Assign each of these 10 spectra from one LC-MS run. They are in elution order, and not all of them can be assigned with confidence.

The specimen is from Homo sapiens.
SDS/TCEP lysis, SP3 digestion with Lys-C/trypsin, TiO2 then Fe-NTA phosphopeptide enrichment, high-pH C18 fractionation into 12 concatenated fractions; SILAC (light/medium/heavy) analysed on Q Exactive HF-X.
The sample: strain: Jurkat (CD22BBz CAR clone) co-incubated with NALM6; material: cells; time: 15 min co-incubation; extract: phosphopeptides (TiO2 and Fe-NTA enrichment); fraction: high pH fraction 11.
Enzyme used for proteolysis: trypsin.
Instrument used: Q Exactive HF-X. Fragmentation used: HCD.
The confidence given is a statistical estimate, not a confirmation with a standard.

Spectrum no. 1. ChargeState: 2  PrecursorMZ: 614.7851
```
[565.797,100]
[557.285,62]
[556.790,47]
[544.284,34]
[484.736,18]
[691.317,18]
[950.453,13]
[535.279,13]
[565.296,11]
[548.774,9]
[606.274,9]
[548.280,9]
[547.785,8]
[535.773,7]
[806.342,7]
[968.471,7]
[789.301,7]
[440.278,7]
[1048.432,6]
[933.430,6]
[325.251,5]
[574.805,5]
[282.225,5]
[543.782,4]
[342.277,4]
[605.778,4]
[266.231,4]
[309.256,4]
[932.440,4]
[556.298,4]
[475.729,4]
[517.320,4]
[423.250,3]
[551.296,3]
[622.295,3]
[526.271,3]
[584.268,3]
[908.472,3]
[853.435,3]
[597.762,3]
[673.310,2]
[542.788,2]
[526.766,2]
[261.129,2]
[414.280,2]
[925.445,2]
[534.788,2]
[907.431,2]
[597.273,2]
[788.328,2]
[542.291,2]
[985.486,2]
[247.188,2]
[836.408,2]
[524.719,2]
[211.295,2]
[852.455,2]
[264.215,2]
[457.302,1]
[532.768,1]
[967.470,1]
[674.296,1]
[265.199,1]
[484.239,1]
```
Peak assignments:
622.295	y4
325.251	b2
440.278	b3
1048.432	b7
524.719	b7 2+
691.317	y5-H3PO4
806.342	y6-H3PO4
968.471	y7-H3PO4
484.736	y7-H3PO4 2+
423.250	b3-NH3
950.453	b7-H3PO4
475.729	b7-H3PO4 2+
565.797	parent-H3PO4 2+
605.778	parent-H2O 2+
606.274	parent-NH3 2+
Peptide: R(+6.02)R(+6.02)DS(+79.97)YYDR(+6.02), 99%
Chemical formula: C29[13C]18H72N17O19P
Protein match: Transformer-2 protein homolog alpha (TRA2A, Q13595)
Residues: 233-240
Order taken from the database: Y5-D7

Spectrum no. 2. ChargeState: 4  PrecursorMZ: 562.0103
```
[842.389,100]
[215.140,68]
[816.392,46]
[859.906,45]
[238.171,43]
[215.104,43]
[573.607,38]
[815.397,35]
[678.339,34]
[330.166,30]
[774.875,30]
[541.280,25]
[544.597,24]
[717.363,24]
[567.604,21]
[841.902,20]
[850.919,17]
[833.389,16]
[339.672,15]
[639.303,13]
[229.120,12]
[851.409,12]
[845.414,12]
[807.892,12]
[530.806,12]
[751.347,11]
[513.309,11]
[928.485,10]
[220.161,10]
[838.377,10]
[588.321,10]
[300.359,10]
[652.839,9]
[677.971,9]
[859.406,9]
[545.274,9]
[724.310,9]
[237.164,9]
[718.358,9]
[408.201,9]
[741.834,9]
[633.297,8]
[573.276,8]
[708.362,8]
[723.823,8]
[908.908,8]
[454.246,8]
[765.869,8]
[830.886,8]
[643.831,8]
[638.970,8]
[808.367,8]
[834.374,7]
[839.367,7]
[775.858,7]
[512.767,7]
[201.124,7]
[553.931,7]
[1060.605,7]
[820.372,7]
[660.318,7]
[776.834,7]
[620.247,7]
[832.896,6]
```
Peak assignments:
238.171	y2
454.246	y4
541.280	y5
678.339	y6
339.672	y6 2+
815.397	y7
408.201	y7 2+
928.485	y8
1060.605	y9
530.806	y9 2+
588.321	y10 2+
652.839	y11 2+
717.363	y12 2+
774.875	y13 2+
908.908	y15 2+
215.140	b2
330.166	b3
220.161	y2-H2O
660.318	y6-H2O
643.831	y11-H2O 2+
708.362	y12-H2O 2+
765.869	y13-H2O 2+
816.392	y14-H3PO4 2+
859.906	y15-H3PO4 2+
201.124	internal LD-CO
215.104	internal DV
229.120	internal LD
Peptide: TLDVST(+79.97)DEEDK(+4.03)IHHSSESK(+4.03), 70% or TLDVS(+79.97)TDEEDK(+4.03)IHHSSESK(+4.03), 25%
Protein match: Intron Large complex component GCFC2 (GCFC2, P16383)
Residues: 92-110

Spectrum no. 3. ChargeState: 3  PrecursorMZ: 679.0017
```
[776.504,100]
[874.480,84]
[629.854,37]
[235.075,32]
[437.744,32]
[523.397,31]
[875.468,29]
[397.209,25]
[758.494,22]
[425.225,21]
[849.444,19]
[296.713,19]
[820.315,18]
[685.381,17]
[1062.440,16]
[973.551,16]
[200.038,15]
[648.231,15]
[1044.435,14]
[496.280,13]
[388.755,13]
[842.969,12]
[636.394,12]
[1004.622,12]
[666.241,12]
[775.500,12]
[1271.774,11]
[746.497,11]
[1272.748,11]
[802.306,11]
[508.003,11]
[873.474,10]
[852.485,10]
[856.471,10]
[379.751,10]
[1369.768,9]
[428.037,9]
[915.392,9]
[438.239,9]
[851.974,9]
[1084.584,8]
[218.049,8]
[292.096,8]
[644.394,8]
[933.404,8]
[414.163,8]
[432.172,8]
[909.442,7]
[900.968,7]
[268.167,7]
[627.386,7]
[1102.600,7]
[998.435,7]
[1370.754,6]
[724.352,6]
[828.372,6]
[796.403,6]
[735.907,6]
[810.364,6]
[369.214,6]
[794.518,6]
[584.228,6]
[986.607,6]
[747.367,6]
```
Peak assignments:
523.397	y4
874.480	y7
437.744	y7 2+
973.551	y8
1102.600	y9
1369.768	y12
685.381	y12 2+
735.907	y13 2+
900.968	y17 2+
235.075	b2
292.096	b3
666.241	b7
820.315	b9
933.404	b10
1062.440	b11
296.713	y5-H3PO4 2+
776.504	y7-H3PO4
856.471	y7-H2O
388.755	y7-H3PO4 2+
1004.622	y9-H3PO4
1084.584	y9-H2O
1271.774	y12-H3PO4
636.394	y12-H3PO4 2+
851.974	y17-H3PO4 2+
648.231	b7-H2O
802.306	b9-H2O
915.392	b10-H2O
1044.435	b11-H2O
268.167	internal PGL
369.214	internal TPGL
397.209	internal PGLE
496.280	internal PGLEV
724.352	internal PSS(+79.97)PLR(+6.02)
Peptide: SM(+15.99)GTGDTPGLEVPSS(+79.97)PLR(+6.02)K(+4.03), 98%
Chemical formula: C75[13C]6H134[2H]4N23O33PS
Protein match: Zinc finger C3HC-type protein 1 (ZC3HC1, Q86WB0)
Residues: 381-399
Order taken from the database: S1-M2, T4-D6, P8-G9, P13-S15, P16-K19

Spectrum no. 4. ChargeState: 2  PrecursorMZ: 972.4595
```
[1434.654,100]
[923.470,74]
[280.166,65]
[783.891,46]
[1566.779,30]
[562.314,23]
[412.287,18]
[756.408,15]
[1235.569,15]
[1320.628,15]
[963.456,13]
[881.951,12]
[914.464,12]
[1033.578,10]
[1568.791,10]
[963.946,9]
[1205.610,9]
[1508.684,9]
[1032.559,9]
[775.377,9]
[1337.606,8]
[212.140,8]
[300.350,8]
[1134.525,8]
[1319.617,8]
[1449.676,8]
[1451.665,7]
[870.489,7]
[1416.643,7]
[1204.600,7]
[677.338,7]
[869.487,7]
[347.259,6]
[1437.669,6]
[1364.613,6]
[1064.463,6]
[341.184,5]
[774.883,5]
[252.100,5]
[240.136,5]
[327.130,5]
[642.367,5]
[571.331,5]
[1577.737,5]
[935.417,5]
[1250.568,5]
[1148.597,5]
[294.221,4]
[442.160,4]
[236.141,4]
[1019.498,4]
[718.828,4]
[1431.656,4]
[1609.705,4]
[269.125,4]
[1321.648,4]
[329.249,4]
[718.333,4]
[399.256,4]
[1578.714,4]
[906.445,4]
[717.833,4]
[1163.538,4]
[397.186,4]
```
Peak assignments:
562.314	y4
677.338	y5
935.417	y7
1064.463	y8
1163.538	y9
1250.568	y10
1337.606	y11
1434.654	y12
717.833	y12 2+
1566.779	y13
783.891	y13 2+
881.951	y15 2+
1416.643	y12-H2O
774.883	y13-H2O 2+
775.377	y13-NH3 2+
280.166	b3-H3PO4
412.287	b4-H3PO4
1364.613	b12-H2O
923.470	parent-H3PO4 2+
963.456	parent-H2O 2+
963.946	parent-NH3 2+
329.249	internal PVK(+4.03)
718.333	y12 2+ 13C
Peptide: T(+79.97)PVK(+4.03)PSSVEEEDSFFR(+6.02), 99%
Chemical formula: C76[13C]6H121[2H]4N20O32P
Protein match: AF4/FMR2 family member 4 (AFF4, Q9UHB7)
Residues: 674-689
Order taken from the database: P2-V3, S13-R16

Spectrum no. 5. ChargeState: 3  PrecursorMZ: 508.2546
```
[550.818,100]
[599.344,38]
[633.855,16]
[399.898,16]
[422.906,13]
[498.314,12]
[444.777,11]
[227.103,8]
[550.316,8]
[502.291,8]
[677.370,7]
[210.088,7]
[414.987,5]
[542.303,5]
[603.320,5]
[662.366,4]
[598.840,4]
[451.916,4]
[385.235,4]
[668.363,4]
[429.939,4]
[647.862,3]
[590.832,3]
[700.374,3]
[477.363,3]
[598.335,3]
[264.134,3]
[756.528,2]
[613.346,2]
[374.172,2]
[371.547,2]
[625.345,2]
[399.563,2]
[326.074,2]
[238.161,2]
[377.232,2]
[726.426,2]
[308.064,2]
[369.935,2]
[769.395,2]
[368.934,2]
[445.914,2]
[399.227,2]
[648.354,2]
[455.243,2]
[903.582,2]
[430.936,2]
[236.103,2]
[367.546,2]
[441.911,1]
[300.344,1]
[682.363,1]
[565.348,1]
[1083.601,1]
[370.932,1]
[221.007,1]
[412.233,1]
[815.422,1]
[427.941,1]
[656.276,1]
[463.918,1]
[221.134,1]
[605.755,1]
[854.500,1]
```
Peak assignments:
238.161	y2
498.314	y4
613.346	y5
726.426	y6
444.777	y7 2+
502.291	y8 2+
550.818	y9 2+
599.344	y10 2+
399.898	y10 3+
326.074	b3
221.134	y2-NH3
1083.601	y9-NH3
542.303	y9-NH3 2+
590.832	y10-NH3 2+
633.855	y11-H3PO4 2+
677.370	y12-H3PO4 2+
308.064	b3-H2O
603.320	internal PDR(+6.02)ID
700.374	internal PPDR(+6.02)ID
Peptide: ASS(+79.97)PPDR(+6.02)IDIFGR(+6.02), 98%
Chemical formula: C50[13C]12H100N19O23P
Protein match: Arginine and glutamate-rich protein 1 (ARGLU1, Q9NWB6)
Residues: 75-87
Order taken from the database: A1-S3, I10-F11, G12-R13

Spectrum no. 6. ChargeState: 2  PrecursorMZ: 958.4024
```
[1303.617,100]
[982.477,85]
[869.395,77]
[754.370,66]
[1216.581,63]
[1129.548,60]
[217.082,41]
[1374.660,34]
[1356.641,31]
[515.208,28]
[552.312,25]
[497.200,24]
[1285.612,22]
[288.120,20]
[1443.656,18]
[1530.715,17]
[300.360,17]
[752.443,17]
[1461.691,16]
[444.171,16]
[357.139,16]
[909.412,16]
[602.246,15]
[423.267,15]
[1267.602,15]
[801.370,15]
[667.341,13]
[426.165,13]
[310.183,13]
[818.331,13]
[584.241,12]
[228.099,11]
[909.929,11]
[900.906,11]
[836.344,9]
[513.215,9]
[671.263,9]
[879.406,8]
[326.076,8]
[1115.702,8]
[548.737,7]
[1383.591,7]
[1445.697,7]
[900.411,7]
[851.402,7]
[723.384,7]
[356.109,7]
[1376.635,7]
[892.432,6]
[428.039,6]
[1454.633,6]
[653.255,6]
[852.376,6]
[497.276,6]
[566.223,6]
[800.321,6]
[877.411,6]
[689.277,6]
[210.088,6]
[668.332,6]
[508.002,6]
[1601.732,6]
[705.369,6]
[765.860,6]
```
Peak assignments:
310.183	y2
423.267	y3
552.312	y4
667.341	y5
754.370	y6
869.395	y7
982.477	y8
1129.548	y9
1216.581	y10
1303.617	y11
1374.660	y12
1461.691	y13
217.082	b2
288.120	b3
852.376	y7-NH3
1285.612	y11-H2O
1356.641	y12-H2O
1530.715	y14-H3PO4
765.860	y14-H3PO4 2+
1601.732	y15-H3PO4
801.370	y15-H3PO4 2+
357.139	b4-H3PO4
444.171	b5-H3PO4
515.208	b6-H3PO4
602.246	b7-H3PO4
689.277	b8-H3PO4
836.344	b9-H3PO4
909.412	parent-H3PO4 2+
326.076	internal AS(+79.97)S
Peptide: TDAS(+79.97)SASSFLDSDELER(+6.02), 75% or TDASS(+79.97)ASSFLDSDELER(+6.02), 15% or TDASSAS(+79.97)SFLDSDELER(+6.02), 5%
Protein match: RNA-binding protein 39 (RBM39, Q14498)
Residues: 330-346

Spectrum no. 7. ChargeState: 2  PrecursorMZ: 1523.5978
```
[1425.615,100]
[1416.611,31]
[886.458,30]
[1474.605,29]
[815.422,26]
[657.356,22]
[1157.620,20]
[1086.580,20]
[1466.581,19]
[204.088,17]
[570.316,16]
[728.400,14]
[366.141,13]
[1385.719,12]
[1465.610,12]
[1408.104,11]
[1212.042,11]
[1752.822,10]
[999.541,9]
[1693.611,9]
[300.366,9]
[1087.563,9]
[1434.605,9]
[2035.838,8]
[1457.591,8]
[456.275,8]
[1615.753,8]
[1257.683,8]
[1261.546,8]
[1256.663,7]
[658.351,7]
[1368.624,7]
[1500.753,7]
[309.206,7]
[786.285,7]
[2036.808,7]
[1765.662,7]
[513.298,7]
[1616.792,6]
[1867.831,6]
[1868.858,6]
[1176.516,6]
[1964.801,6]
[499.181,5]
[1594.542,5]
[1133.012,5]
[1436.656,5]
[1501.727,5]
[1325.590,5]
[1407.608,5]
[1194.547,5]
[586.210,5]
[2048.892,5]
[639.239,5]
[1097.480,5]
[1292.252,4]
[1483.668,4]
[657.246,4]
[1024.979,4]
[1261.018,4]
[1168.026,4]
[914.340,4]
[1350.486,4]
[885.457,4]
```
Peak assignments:
309.206	y3
456.275	y4
513.298	y5
570.316	y6
657.356	y7
728.400	y8
815.422	y9
886.458	y10
999.541	y11
1086.580	y12
1157.620	y13
1256.663	y14
1385.719	y15
1500.753	y16
1615.753	y17
1752.822	y18
1867.831	y19
1261.018	y25 2+
1097.480	y22-H3PO4 2+
1133.012	y23-H3PO4 2+
1176.516	y24-H3PO4 2+
1212.042	y25-H3PO4 2+
1457.591	y28-NH3 2+
499.181	b5-H3PO4
586.210	b6-H3PO4
657.246	b7-H3PO4
786.285	b8-H3PO4
914.340	b9-H3PO4
1474.605	parent-H3PO4 2+
Peptide: DS(+79.97)QDASAEQS(+79.97)DHDDEVASLASASGGFGTK(+4.03), 90% or DSQDAS(+79.97)AEQS(+79.97)DHDDEVASLASASGGFGTK(+4.03), 10%
Chemical formula: C115H174[2H]4N34O59P2
Protein match: Enhancer of mRNA-decapping protein 4 (EDC4, Q6P2E9)
Residues: 870-898
Order taken from the database: D1-D4, A5-S10, G27-K29

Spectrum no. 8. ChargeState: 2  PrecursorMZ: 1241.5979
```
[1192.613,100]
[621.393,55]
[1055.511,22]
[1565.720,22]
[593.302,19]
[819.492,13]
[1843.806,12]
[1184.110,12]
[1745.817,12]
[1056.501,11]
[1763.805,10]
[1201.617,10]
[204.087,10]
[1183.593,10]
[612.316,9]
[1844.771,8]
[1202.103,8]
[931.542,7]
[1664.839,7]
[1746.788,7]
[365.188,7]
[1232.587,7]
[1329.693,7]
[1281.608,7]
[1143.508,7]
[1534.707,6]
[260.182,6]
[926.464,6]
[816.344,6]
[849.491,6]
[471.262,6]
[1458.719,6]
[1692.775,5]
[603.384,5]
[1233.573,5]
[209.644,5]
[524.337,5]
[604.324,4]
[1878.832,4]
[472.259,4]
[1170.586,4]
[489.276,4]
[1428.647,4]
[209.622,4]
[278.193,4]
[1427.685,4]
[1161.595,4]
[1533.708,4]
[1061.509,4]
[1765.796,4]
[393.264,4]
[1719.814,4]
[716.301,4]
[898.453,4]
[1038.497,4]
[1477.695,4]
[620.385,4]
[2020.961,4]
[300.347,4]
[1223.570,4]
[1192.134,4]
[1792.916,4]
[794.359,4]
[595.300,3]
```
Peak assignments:
524.337	y4
621.393	y5
819.492	y7
1427.685	y13
1719.814	y15
365.188	b3
593.302	b5
926.464	b8
1055.511	b9
1281.608	b11
1183.593	y11-H2O
1329.693	y13-H3PO4
1458.719	y14-H3PO4
1038.497	b9-NH3
1565.720	b15-H3PO4
1763.805	b17-H3PO4
1843.806	b17-H2O
1844.771	b17-NH3
1192.613	parent-H3PO4 2+
1232.587	parent-H2O 2+
471.262	internal PPYL
Peptide: R(+6.02)SDLDLGYEPEGSAS(+79.97)PTPPYLK(+4.03), 70% or R(+6.02)SDLDLGYEPEGS(+79.97)ASPTPPYLK(+4.03), 15%
Protein match: Axin-1 (AXIN1, O15169)
Residues: 63-84

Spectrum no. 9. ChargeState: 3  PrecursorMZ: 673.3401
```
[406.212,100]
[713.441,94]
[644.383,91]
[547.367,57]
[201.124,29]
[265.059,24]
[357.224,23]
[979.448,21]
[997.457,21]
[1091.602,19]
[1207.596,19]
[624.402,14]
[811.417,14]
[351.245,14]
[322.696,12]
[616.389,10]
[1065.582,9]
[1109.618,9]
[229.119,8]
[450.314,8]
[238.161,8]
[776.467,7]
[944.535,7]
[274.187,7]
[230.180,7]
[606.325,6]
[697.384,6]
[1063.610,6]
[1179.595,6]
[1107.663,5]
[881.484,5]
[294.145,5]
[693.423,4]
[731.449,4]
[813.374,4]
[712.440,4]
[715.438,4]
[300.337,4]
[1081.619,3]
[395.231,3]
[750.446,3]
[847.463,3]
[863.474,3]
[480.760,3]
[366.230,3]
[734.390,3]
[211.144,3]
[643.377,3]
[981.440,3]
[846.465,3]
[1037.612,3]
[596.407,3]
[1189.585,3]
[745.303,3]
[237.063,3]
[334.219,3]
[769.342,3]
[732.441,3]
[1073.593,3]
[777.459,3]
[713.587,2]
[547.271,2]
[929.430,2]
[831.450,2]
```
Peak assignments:
238.161	y2
351.245	y3
450.314	y4
547.367	y5
274.187	y5 2+
811.417	y7
406.212	y7 2+
229.119	b2
813.374	b7
997.457	b9
1207.596	b11
334.219	y3-NH3
616.389	y6-H3PO4
713.441	y7-H3PO4
357.224	y7-H3PO4 2+
1107.663	y11-H3PO4
712.440	y14-H3PO4 2+
846.465	y16-H3PO4 2+
979.448	b9-H2O
1109.618	b11-H3PO4
1189.585	b11-H2O
201.124	a2
1179.595	a11
211.144	internal PI
230.180	internal PK(+4.03)
237.063	internal PS(+79.97)-CO
265.059	internal PS(+79.97)
395.231	internal PSPI
624.402	internal PK(+4.03)PSPI
Peptide: DLS(+79.97)TSPK(+4.03)PSPIPS(+79.97)PVLGR(+6.02), 55% or DLST(+79.97)SPK(+4.03)PSPIPS(+79.97)PVLGR(+6.02), 30% or DLSTS(+79.97)PK(+4.03)PSPIPS(+79.97)PVLGR(+6.02), 10%
Protein match: EH domain-binding protein 1 (EHBP1, Q8NDI1)
Residues: 424-441

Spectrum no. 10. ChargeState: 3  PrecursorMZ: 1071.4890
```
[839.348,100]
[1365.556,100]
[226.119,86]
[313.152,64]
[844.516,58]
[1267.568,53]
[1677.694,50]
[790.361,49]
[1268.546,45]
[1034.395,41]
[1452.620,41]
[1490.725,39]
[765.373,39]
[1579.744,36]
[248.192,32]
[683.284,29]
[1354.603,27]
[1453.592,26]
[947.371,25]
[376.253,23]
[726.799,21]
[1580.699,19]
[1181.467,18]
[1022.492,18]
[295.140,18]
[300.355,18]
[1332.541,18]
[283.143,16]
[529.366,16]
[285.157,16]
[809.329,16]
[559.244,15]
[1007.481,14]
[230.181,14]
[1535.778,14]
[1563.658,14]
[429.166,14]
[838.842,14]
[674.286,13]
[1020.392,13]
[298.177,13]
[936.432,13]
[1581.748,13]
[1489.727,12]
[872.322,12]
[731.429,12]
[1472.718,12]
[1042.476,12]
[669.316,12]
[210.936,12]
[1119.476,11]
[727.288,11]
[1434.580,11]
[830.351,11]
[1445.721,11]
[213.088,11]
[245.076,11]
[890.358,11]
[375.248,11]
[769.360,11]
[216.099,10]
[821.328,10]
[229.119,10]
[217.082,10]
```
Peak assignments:
248.192	y2
559.244	y5
890.358	y8
947.371	y9
1034.395	y10
1181.467	y11
1365.556	y13
683.284	y13 2+
726.799	y14 2+
1677.694	y16
839.348	y16 2+
230.181	b2
529.366	b5
872.322	y8-H2O
936.432	y10-H3PO4
1267.568	y13-H3PO4
674.286	y13-H2O 2+
1354.603	y14-H3PO4
1434.580	y14-H2O
1579.744	y16-H3PO4
790.361	y16-H3PO4 2+
830.351	y16-H2O 2+
1007.481	b19-H2O 2+
216.099	internal QS
217.082	internal SE
226.119	internal PQ
229.119	internal DL
245.076	internal ED
295.140	internal PQS-H2O
298.177	internal PSL
313.152	internal PQS
Peptide: K(+4.03)PSLVS(+79.97)DLPWEGAAPQSPSFSGSEDSGS(+79.97)PK(+4.03), 35% or K(+4.03)PSLVSDLPWEGAAPQS(+79.97)PSFSGSEDSGS(+79.97)PK(+4.03), 25% or K(+4.03)PSLVS(+79.97)DLPWEGAAPQSPSFSGSEDS(+79.97)GSPK(+4.03), 15% or K(+4.03)PSLVSDLPWEGAAPQS(+79.97)PSFSGSEDS(+79.97)GSPK(+4.03), 10%
Protein match: Beta-2-syntrophin (SNTB2, Q13425)
Residues: 206-235